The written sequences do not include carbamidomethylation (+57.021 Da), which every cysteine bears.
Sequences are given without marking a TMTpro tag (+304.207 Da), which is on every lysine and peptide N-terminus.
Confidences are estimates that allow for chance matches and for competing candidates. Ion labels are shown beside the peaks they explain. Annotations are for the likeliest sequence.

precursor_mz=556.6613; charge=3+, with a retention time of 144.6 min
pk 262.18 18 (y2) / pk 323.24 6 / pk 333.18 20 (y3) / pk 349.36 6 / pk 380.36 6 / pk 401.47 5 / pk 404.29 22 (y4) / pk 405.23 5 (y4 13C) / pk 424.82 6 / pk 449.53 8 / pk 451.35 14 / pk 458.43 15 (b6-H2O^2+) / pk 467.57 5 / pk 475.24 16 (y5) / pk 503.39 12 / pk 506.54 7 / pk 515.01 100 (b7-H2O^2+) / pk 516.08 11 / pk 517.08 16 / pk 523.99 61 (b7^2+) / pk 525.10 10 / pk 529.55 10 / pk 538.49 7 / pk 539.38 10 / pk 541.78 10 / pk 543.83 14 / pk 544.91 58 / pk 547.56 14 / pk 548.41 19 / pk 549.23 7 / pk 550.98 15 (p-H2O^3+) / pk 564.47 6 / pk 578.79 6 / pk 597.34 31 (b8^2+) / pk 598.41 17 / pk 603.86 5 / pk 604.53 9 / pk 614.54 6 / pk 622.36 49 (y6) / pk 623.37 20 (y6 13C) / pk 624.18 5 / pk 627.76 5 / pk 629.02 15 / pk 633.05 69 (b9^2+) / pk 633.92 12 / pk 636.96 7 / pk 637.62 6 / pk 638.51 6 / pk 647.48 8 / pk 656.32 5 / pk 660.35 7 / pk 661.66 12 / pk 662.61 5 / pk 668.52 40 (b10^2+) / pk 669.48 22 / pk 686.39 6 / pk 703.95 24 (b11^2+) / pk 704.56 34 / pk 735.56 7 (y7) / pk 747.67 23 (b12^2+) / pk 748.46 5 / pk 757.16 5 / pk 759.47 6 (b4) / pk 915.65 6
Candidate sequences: {"ELLVSSIFAAASR": "very high"}
Mods: only the fixed ones
Molecular formula: C69[13C]7H127N17[15N]2O22
Calculated monoisotopic mass: 1666.9579 Da
Cleavages seen: 8 of 12
From protein: Rho GTPase-activating protein 21 (ARHGAP21, Q5T5U3)
Organism: Homo sapiens
Stretches of unproven order: E1-V4

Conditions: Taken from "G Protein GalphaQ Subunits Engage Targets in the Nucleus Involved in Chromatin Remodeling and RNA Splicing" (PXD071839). The sample was prepared from Homo sapiens. Sample conditions: strain: HEK293A; material: cells; extract: streptavidin pulldown of biotinylated proteins; multiplexed conditions: Galphaq(Q209L)-TurboID, Galphaq(wild type)-TurboID, TurboID-CaaX control. Protease for the digest: trypsin. Instrument = Orbitrap Fusion; fragmentation = CID. Fragment m/z values are accurate only to about 0.5.